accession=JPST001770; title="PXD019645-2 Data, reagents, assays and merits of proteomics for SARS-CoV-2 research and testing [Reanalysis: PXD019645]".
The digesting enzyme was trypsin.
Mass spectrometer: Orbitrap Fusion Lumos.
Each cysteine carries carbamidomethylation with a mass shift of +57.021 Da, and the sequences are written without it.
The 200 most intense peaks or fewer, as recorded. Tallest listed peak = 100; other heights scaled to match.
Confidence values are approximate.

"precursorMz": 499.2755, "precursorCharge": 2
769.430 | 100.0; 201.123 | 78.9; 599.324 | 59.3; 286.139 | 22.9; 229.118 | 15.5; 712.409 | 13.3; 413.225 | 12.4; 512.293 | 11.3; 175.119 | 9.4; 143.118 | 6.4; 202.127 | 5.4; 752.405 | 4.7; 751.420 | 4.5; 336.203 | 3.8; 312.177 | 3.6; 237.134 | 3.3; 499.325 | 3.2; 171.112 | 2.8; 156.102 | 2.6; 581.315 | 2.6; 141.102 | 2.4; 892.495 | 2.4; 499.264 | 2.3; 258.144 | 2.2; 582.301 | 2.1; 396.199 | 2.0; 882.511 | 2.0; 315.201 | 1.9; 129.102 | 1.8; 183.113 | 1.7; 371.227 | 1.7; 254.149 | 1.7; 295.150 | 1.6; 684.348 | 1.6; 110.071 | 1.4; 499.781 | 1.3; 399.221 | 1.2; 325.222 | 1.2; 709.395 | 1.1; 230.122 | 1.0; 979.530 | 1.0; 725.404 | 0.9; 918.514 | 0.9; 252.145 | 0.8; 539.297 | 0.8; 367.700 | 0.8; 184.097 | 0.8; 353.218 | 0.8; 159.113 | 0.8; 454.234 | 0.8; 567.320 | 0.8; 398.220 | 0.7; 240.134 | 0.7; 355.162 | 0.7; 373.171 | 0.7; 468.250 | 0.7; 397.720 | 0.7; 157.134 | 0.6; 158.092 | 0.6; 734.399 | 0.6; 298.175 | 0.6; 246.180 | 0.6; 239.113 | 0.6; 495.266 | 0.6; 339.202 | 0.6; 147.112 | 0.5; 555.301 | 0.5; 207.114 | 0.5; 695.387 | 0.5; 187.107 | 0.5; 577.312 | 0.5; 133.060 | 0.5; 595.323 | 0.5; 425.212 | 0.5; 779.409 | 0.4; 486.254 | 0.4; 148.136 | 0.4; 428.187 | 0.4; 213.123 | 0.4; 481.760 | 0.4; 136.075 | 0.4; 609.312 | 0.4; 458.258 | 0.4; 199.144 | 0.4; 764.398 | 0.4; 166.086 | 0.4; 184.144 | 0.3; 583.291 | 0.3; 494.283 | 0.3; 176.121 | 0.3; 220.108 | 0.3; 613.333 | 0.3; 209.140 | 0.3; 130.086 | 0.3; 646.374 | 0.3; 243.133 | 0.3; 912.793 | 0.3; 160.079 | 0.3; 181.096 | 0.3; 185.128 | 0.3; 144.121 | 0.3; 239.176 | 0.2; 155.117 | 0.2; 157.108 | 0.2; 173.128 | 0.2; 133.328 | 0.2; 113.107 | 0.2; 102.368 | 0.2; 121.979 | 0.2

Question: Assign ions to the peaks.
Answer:
y1	175.12
y2	312.18
y3	413.23
y4	512.29
y5	599.32
y6	712.41
y7	769.43
y8	882.51
b2	229.12
b3	286.14
b4	399.22
b5	486.25
y1-H2O	157.11
y1-NH3	158.09
y2-NH3	295.15
y3-NH3	396.20
y4-H2O	494.28
y4-NH3	495.27
y5-H2O	581.32
y5-NH3	582.30
y6-NH3	695.39
y7-H2O	751.42
y7-NH3	752.41
a2	201.12
a3	258.14
a4	371.23
a5	458.26
int(IG-CO)	143.12
int(SV-CO)	159.11
int(IG)	171.11
int(SV)	187.11
int(TH)	239.11
int(SVTH)	425.21
imm H	110.07
int(IG-CO) M+1	144.12
y1 M+1	176.12
a2 M+1	202.13
b2 M+1	230.12

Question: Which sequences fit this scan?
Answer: DIGLSVTHR - 0.99

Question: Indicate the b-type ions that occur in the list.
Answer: b2, b3, b4 and b5.

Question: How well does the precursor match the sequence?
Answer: With a calculated m/z of 499.2749, the error comes to +1.2 ppm.